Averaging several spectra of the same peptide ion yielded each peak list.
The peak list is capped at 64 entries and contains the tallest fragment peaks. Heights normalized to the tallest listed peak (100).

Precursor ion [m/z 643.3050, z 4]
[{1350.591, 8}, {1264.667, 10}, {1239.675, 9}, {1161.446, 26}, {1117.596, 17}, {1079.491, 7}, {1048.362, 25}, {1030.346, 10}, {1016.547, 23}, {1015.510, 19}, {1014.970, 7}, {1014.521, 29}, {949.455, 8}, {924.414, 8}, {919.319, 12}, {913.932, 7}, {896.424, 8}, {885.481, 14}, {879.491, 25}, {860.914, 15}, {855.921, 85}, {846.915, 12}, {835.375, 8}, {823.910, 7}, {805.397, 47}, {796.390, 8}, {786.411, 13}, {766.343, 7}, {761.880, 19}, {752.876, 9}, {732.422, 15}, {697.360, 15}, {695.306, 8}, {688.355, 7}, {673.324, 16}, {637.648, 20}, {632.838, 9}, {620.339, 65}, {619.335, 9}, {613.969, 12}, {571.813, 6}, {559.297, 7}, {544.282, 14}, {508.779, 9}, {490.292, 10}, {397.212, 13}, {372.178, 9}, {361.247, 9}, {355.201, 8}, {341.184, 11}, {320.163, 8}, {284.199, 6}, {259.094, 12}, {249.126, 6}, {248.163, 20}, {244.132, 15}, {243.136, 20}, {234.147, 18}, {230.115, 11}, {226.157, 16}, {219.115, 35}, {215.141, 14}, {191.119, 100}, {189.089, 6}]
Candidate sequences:
1. GLIEEMASAYEDPKEVIEFYSK + a sodium ion in place of a proton (+21.982 Da) (site open): 99%
Source protein: Trigger factor (tig, P0A850); Protein's organism: Escherichia coli
Interpreted peaks: int(ASA) = 230.12 | y2 = 234.15 | b3 = 284.20 | int(DPK) = 341.18 | int(PKE) = 355.20 | int(IEE) = 372.18 | y3 = 397.21 | y4 = 544.28 | y9^2 = 571.81 | y10^2 = 620.34 | b6 = 673.32 | y6 = 786.41 | y7 = 885.48 | y15^2 = 913.93 | b17^2 = 949.46 | y8 = 1014.52 | y17^2 = 1014.97 | y8+i = 1015.51 | y18^2 = 1079.49 | y10 = 1239.68

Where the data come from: Sample source (organism): Escherichia coli. Dissociation method: HCD.